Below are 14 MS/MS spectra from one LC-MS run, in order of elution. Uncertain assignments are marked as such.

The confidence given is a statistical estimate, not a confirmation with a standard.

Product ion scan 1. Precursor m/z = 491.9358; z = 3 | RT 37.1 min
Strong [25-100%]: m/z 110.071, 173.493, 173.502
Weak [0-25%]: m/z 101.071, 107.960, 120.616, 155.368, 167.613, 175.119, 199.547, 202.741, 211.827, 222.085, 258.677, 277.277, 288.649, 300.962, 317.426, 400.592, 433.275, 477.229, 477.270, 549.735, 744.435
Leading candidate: unknown

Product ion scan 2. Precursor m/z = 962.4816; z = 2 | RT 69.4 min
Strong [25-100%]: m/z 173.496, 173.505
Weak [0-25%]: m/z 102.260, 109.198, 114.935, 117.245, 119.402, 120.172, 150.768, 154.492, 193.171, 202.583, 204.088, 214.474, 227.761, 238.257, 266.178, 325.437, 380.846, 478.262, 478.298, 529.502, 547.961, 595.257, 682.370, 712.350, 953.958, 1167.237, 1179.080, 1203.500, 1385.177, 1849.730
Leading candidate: unknown

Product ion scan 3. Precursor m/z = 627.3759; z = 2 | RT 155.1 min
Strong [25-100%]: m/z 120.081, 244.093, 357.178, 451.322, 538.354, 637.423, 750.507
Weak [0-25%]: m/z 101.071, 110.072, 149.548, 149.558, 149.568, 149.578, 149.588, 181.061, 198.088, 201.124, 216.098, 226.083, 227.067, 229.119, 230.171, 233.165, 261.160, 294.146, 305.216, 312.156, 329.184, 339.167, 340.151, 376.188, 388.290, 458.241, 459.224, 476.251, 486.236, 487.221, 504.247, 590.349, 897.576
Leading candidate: unidentified

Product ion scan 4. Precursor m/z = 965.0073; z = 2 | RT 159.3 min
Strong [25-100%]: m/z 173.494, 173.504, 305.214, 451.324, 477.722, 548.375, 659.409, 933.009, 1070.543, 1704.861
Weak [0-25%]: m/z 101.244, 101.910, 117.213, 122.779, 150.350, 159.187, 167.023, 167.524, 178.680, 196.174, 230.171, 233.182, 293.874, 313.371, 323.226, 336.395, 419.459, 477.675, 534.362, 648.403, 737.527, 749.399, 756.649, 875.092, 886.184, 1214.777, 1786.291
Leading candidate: none found

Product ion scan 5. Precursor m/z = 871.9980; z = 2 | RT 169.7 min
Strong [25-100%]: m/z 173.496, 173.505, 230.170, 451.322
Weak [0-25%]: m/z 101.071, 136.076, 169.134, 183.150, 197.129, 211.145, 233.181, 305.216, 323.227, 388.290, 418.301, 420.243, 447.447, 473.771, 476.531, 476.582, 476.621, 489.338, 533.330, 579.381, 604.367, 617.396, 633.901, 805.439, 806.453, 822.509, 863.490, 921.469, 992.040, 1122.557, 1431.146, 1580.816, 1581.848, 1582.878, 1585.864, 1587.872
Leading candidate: unidentified

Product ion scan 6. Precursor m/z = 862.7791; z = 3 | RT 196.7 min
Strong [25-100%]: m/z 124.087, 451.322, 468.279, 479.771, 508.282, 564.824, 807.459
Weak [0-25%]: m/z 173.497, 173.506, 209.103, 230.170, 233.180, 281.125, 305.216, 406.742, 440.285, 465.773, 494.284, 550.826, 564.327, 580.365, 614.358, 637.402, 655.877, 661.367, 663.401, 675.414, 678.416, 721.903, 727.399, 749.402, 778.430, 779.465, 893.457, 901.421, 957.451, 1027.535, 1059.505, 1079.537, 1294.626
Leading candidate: unassigned

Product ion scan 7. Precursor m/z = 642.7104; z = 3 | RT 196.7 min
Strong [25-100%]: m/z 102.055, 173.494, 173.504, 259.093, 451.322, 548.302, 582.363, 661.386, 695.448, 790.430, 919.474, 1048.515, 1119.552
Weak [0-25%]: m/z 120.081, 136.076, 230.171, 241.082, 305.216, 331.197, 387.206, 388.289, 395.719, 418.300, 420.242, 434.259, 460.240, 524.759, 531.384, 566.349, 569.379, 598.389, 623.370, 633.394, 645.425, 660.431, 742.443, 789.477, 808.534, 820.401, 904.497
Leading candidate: (+304.21)-ILEETNVSLGDK(+304.21) [70%]
Matched peaks:
m/z 451.322: y1
m/z 102.055: imm(E)
m/z 305.216: tag ion
m/z 623.370: y3
m/z 418.300: b1
m/z 566.349: y2
m/z 531.384: b2
m/z 789.477: b4
m/z 660.431: b3
Probably mixed in: (+304.21)-ENLEEEAIIMK(+304.21) [z=3] - b2 548.302, y2 582.363, b3 661.386, y3 695.448, b4 790.430, y4 808.534, b5 919.474, b6 1048.515, b7 1119.552

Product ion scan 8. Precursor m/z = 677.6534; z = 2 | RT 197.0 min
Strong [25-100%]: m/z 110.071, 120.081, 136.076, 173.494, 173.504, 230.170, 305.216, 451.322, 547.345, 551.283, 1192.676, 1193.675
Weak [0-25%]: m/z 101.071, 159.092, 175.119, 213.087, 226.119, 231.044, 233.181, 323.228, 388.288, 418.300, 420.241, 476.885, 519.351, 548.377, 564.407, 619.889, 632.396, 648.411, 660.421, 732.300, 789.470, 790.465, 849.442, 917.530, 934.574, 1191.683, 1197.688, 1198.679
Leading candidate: no confident match

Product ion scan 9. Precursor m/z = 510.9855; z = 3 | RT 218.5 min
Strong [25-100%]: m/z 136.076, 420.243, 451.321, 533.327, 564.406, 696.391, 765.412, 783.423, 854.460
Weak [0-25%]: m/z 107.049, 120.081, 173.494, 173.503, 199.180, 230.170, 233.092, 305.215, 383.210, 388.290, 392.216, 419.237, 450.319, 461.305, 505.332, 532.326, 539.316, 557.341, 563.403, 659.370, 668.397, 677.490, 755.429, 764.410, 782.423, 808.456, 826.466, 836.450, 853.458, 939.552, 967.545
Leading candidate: no peptide assigned

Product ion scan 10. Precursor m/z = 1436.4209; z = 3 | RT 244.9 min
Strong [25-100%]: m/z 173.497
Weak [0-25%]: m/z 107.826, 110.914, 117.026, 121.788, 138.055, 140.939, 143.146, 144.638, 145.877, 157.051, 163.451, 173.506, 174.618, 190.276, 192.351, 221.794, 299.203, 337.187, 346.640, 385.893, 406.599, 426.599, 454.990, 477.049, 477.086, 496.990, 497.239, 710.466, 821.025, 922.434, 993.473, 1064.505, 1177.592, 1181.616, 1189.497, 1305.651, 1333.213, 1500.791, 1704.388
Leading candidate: no peptide assigned

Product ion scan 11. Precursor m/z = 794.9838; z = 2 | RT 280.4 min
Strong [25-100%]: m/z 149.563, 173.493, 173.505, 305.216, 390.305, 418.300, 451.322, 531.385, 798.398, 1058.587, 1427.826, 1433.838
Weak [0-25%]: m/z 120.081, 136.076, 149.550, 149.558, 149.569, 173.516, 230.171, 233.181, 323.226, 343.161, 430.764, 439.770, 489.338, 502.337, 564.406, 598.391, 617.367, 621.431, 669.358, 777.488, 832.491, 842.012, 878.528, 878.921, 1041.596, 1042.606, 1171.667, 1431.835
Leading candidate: (+304.21)-ILPESFFK(+304.21) [75%]
Matched peaks:
m/z 418.300: b1
m/z 451.322: y1
m/z 531.385: b2
m/z 1058.587: y6
m/z 390.305: a1
m/z 305.216: tag ion
m/z 1171.667: y7
m/z 832.491: y4
m/z 120.081: imm(F)
m/z 598.391: y2

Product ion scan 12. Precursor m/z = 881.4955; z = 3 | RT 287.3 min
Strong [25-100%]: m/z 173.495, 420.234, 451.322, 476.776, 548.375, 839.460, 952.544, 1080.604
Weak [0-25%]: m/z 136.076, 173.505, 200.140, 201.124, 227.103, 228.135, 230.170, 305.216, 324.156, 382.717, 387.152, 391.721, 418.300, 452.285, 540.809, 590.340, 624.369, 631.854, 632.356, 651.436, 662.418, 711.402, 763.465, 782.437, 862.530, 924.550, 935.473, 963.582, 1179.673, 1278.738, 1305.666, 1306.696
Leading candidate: unknown

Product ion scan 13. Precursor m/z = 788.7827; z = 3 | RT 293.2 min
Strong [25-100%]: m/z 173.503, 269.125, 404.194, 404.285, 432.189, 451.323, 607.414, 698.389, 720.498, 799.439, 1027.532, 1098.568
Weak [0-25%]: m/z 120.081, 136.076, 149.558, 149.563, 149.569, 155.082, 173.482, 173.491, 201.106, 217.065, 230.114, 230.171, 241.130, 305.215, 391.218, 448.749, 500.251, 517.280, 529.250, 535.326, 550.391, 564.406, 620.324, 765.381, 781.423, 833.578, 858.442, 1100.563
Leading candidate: (+304.21)-VMTHVSNGC(+57.02)QLLLGVK(+304.21) [90%]
Formula: C91[13C]14H180N24[15N]4O28S2; Monoisotopic mass: 2363.3314 Da; Precursor error: -2.2 ppm; Share of listed intensity explained: 31%; Stretches of unproven order: T3-L11
Matched peaks:
m/z 607.414: y3
m/z 451.323: y1
m/z 720.498: y4
m/z 404.285: b1
m/z 535.326: b2
m/z 550.391: y2
m/z 833.578: y5
m/z 305.215: tag ion

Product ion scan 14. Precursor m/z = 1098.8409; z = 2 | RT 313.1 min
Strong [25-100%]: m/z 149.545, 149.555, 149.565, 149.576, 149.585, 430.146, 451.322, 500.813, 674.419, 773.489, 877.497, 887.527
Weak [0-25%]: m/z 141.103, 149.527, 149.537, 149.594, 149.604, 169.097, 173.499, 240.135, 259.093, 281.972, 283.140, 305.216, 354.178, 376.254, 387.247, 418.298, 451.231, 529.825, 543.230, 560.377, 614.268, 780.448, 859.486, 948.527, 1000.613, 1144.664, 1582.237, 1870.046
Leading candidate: unidentified

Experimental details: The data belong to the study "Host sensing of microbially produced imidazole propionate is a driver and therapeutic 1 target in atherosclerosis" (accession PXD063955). Source species: Mus musculus. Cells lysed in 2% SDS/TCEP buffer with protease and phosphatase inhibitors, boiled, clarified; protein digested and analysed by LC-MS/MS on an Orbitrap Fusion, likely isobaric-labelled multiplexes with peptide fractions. The peptides come from proteins digested with trypsin. Recorded with HCD fragmentation (instrument: Orbitrap Fusion).